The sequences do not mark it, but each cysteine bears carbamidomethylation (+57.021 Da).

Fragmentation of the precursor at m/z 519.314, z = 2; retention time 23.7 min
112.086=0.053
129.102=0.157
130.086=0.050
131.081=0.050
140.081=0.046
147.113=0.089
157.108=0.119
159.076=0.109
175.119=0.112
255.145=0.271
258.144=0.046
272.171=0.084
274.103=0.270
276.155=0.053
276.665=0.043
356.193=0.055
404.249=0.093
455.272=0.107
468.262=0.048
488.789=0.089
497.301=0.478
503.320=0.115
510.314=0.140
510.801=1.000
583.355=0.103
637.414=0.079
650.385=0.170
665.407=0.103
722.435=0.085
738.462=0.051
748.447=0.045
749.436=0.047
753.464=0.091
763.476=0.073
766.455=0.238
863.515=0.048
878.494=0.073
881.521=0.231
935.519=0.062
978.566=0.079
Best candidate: RQGLPITPR
Certainty: near certain, 99%
Calculated mass: 1036.6142 Da; Backbone bonds with an ion: 7 of 8; Precursor neutral mass: 1036.613 Da
Fragment matches: y1 (175.119) | y2 (272.171) | y5 (583.355) | y7 (753.464) | y8 (881.521) | b4 (455.272) | b5 2+ (276.665) | b6 (665.407) | b7 (766.455) | b8 (863.515) | y1-H2O (157.108) | y2-NH3 (255.145) | y3-NH3 (356.193) | b7-H2O (748.447) | b7-NH3 (749.436) | a6 (637.414) | a7 (738.462) | precursor-NH3 2+ (510.801) | R-NH3 immonium (112.086)
Apparently also in the isolation window: TGDLFVKEK, 2+, precursor 518.79. Ions: y1 (147.113) | b2 (159.076) | b3 (274.103) | y2 (276.155) | y3 (404.249) | y4 (503.320) | y5 (650.385) | y6 (763.476) | y7 (878.494) | y8 (935.519)

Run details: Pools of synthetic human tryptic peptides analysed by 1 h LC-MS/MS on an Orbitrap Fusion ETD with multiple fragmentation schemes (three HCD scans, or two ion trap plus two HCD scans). Conditions of this sample: run type: standard. Frag. method: HCD. Sample: chemically synthesised peptides.